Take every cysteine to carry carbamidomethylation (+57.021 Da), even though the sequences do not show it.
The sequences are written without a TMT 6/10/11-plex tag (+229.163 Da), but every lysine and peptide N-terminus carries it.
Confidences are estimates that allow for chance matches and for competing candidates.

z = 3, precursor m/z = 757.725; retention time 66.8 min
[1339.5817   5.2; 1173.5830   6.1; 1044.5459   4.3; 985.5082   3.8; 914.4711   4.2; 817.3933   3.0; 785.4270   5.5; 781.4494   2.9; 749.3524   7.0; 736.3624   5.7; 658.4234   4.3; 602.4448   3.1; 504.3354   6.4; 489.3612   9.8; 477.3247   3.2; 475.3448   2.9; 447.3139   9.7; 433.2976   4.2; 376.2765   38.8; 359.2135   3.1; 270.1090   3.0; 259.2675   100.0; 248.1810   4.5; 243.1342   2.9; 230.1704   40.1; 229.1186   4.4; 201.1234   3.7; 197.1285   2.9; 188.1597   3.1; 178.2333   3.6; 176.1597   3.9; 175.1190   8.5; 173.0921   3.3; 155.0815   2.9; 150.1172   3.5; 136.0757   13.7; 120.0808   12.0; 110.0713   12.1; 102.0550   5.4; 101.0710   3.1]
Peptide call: EPTLDEALEGQQQVTVER (confidence 90%)
Chemical formula: C93[13C]4H160N25[15N]O36
Explained intensity: 23%
Cleavages seen: 7 of 17
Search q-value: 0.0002
Protein: DEAD-box ATP-dependent RNA helicase CshA (cshA, P96614)
Protein's organism: Bacillus subtilis
Order not shown by the fragments: P2-D5, G10-E17
Labelled peaks:
230.17 → tag ion
175.12 → y1
1173.58 → y10
785.43 → b5
102.06 → immonium E
1044.55 → y9
914.47 → b6
985.51 → b7
101.07 → immonium Q
359.21 → b1

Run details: Species sampled: Bacillus subtilis PY79. Digestion protease: trypsin. Measurements were performed with Orbitrap Fusion as the instrument.